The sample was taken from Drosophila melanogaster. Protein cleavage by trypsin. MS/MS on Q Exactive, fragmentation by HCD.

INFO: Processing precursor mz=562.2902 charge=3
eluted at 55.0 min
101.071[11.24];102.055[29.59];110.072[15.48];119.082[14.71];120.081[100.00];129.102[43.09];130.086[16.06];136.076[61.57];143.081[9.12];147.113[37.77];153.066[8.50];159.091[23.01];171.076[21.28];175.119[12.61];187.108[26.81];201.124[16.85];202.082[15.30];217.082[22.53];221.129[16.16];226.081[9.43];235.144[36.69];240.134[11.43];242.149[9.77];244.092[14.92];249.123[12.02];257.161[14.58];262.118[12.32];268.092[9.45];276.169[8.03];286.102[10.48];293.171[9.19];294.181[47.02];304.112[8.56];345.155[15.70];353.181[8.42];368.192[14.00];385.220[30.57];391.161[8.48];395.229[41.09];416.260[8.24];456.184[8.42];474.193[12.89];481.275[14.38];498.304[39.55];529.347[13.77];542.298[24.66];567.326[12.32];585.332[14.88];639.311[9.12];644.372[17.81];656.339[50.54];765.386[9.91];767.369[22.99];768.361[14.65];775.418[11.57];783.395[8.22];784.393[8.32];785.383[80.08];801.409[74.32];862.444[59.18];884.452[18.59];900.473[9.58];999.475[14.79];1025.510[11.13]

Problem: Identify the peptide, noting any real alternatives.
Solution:
#1 KQQLSTDVENFTFK - 99%

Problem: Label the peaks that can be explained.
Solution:
101.071 imm(Q)
102.055 imm(E)
120.081 b2-H2O++
129.102 y1-H2O
130.086 y1-NH3
147.113 y1
201.124 internal-LS
217.082 internal-TD
221.129 internal-FT-CO
226.081 internal-EN-H2O
240.134 b2-NH3
242.149 internal-QL
244.092 internal-EN
249.123 internal-FT
257.161 b2
262.118 internal-NF
276.169 y2-H2O
286.102 internal-STD-H2O
293.171 b5++
294.181 y2
304.112 internal-STD
368.192 b3-NH3
385.220 b3
391.161 internal-ENF
395.229 y3
481.275 b4-NH3
498.304 b4
542.298 y4
567.326 b5-H2O
585.332 b5
639.311 y5-NH3
656.339 y5
767.369 y6-H2O
768.361 y6-NH3
783.395 b7-H2O
784.393 b7-H2O iso1
785.383 y6
801.409 b7
884.452 y7
900.473 b8
999.475 y8

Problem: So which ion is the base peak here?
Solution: The peak at m/z 120.081 comes from b2-H2O++, that is, the first 2 residues (KQ), charge 2+ after loss of water.

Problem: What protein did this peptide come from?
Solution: RE22315p (anon-21Ca, Q8SXU0), residues 115 to 128.